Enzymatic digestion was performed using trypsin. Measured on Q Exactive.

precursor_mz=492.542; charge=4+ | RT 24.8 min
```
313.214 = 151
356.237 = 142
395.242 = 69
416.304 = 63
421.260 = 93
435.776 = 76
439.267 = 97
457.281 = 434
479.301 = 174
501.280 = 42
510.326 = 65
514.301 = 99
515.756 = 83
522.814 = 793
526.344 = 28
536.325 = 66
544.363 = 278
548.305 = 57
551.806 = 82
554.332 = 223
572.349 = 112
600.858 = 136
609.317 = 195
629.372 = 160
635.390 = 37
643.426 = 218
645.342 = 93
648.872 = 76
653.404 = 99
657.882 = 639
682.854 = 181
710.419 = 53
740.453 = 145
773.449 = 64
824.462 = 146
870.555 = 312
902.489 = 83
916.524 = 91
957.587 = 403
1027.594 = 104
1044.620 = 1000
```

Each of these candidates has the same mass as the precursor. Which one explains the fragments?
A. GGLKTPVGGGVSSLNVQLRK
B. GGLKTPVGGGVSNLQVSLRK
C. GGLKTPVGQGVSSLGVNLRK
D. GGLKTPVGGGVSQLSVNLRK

A, sequence GGLKTPVGGGVSSLNVQLRK. b and y ions with a match: 18 for A, 14 for B, 7 for C and 14 for D.

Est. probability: 99%
Ion assignments: y3 = 416.304, y7^2 = 435.776, b5-H2O = 439.267, b5 = 457.281, y8^2 = 479.301, y9-NH3^2 = 514.301, y9^2 = 522.814, b6-H2O = 536.325, y4 = 544.363, b6 = 554.332, y10^2 = 572.349, y11^2 = 600.858, y12^2 = 629.372, b7-H2O = 635.390, y5 = 643.426, y13-H2O^2 = 648.872, b7 = 653.404, y13^2 = 657.882, b8 = 710.419, y6-NH3 = 740.453, b10 = 824.462, y7 = 870.555, y8 = 957.587, y9-NH3 = 1027.594, y9 = 1044.620